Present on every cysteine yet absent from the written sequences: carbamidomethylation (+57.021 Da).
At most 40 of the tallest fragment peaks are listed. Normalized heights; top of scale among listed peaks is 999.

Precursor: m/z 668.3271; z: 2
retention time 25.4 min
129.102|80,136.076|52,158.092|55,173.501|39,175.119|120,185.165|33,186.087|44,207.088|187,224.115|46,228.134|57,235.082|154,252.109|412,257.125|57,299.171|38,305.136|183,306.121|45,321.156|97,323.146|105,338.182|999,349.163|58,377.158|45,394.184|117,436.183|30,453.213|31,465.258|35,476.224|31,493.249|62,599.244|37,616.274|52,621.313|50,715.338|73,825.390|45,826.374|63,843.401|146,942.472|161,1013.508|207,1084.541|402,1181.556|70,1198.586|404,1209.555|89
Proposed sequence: HNAAVQVYDYR
Estimated confidence: 99%
Alternative assignments: none close
Modified residues: none
Chemical formula: C59H86N18O18
Theoretical neutral mass: 1334.6367 Da
Precursor error: +2.2 ppm
Intensity explained: 90%
Bond coverage: 10 of 10
Protein match: Major vault protein (MVP, Q14764)
Protein's organism: Homo sapiens
Measured neutral mass: 1334.640 Da
Order taken from the database: none
Ions assigned: {"y1": 175.12, "y2": 338.18, "y3": 453.21, "y4": 616.27, "y5": 715.34, "y6": 843.40, "y7": 942.47, "y8": 1013.51, "y9": 1084.54, "y10": 1198.59, "b2": 252.11, "b3": 323.15, "b4": 394.18, "b5": 493.25, "b6": 621.31, "y1-NH3": 158.09, "y2-NH3": 321.16, "y3-NH3": 436.18, "y4-NH3": 599.24, "y6-H2O": 825.39, "y6-NH3": 826.37, "y10-NH3": 1181.56, "b2-NH3": 235.08, "b3-H2O": 305.14, "b3-NH3": 306.12, "b4-NH3": 377.16, "b5-NH3": 476.22, "a2": 224.12, "a5": 465.26, "internal NA": 186.09, "internal VQ": 228.13, "internal NAA": 257.13, "internal AVQ": 299.17, "Imm-Y": 136.08}

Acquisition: In terms of species, the sample is from Homo sapiens. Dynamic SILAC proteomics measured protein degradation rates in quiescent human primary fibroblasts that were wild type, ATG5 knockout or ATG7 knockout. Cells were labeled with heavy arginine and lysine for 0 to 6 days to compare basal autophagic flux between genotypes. Conditions of this sample: strain: HCA2-hTert; material: primary fibroblasts; genotype: ATG5 knockout; treatment: heavy SILAC labeling (13C6 Arg, 13C6 Lys); time: 0 days of labeling; medium: SILAC MEM with 15% dialyzed FBS; setting: confluent quiescent culture. Fragmentation method: HCD.